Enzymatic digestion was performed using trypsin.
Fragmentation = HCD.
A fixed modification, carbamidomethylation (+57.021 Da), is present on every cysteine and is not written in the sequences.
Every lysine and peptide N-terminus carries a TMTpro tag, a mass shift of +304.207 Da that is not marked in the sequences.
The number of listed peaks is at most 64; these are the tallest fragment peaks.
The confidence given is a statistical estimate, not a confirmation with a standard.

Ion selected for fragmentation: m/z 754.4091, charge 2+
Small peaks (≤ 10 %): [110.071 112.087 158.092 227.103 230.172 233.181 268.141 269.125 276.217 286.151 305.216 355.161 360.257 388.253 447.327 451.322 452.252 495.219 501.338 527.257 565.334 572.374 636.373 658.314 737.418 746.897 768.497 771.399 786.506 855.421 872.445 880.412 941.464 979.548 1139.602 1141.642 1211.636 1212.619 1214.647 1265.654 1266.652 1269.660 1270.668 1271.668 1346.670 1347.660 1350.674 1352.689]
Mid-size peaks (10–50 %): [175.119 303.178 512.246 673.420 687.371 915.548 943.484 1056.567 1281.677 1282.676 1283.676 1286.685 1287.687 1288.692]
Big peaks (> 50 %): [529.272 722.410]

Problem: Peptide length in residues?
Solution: Residues: 10.

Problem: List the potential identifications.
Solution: M[Oxidation]LATLEPEQR (99%)

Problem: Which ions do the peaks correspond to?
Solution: 722.41: parent-CH4SO(2+), 529.27: y4, 303.18: y2, 175.12: y1, 915.55: b6-CH4SO, 512.25: y4-NH3, 1056.57: y9, 943.48: y8, 673.42: b4-CH4SO, 771.40: y6, 872.45: y7, 286.15: y2-NH3, 305.22: cleaved tag, 572.37: b3-CH4SO, 786.51: b5-CH4SO, 501.34: b2-CH4SO, 979.55: b6, 452.25: b1, 737.42: b4, 355.16: internal-PEQ, 658.31: y5, 158.09: y1-NH3, 855.42: y7-NH3, 636.37: b3, 565.33: b2, 1141.64: b8-CH4SO, 112.09: imm(R-NH3)

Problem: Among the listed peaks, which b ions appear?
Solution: b1, b2, b3, b4 and b6.

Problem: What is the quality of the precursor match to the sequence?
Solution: m/z calculated: 754.4091. Resulting error: 0.0 ppm.

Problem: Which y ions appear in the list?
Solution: y1, y2, y4, y5, y6, y7, y8 and y9.

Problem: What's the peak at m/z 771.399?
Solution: The peak at m/z 771.399 is the ion y6, which here means the last 6 residues (LEPEQR), charge 1+.